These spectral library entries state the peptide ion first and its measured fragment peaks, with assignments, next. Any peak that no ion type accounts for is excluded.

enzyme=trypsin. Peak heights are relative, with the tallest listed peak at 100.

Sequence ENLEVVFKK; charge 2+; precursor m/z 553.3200
226.083 81 b2-H2O
422.271 50 y3
468.216 40 b4-H2O
521.354 100 y4
567.281 40 b5-H2O
620.418 100 y5
749.449 53 y6
862.531 63 y7
976.599 23 y8
ID confidence: very high

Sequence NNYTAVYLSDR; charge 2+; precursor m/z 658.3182
375.131 18 b3-NH3
473.242 14 y4-NH3
476.181 11 b4-NH3
490.257 12 y4
653.320 87 y5
752.385 32 y6
823.438 72 y7
924.477 100 y8
1087.549 35 y9
ID confidence: very high